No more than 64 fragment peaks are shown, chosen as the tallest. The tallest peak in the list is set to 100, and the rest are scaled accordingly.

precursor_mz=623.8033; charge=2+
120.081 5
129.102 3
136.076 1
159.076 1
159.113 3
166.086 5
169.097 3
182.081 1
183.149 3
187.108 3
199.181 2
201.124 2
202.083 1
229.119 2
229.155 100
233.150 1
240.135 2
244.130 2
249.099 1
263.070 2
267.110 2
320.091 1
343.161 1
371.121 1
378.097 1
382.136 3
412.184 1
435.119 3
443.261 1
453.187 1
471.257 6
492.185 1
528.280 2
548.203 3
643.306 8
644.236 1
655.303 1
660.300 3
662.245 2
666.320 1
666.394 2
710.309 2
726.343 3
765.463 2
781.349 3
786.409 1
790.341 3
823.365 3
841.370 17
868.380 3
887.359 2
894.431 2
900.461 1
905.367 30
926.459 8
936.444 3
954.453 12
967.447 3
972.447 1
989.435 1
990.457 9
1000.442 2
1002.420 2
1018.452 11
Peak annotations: y2 +PL at 229.16 | b2 +KD at 244.13 | b5 +GGL at 471.26 | b6 +G at 528.28 | b7 +D at 643.31 | b8 +M(+15.99) at 790.34 | b9 +D at 905.37 | b9^2 at 453.19 | b10 +I at 1018.45 | b8-CH4SO at 726.34 | b9-CH4SO at 841.37 | b9-H2O at 887.36 | b10-CH4SO at 954.45 | b10-H2O at 1000.44 | a5 at 443.26 | a10 at 990.46 | internal DI-CO at 201.12 | internal DI at 229.12 | internal DM(+15.99) at 263.07 | internal GDM(+15.99) at 320.09 | internal DGGL at 343.16 | internal DM(+15.99)D at 378.10 | internal GDM(+15.99)D at 435.12
Candidate: KDGGLGDM(+15.99)DIPL
P(correct): 99%
PTMs: oxidation on M8 | Chemical formula: C52H87N13O20S | Cleavages seen: 7 of 11 | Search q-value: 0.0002 | Protein: Probable peroxiredoxin prdx-3 (prdx-3, Q21824) | Organism: Caenorhabditis elegans | Precursor neutral mass: 1245.592 Da | Residues the ladder does not order: K1-D2, G3-L5, P11-L12

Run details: Organism(s): Caenorhabditis elegans. Recorded for this sample: strain: syp-4::ha(ie29); gfp::cosa-1(meIs8); genotype: HA-tagged SYP-4, GFP-tagged COSA-1; material: meiotic nuclei from germline; time: young adult (48 hours after L1); medium: peptone-enriched nematode growth medium with E. coli OP50; treatment: bait: anti-HA antibody (SYP-4::HA); extract: anti-HA immunoprecipitation, in-gel digestion. Protease used: chymotrypsin.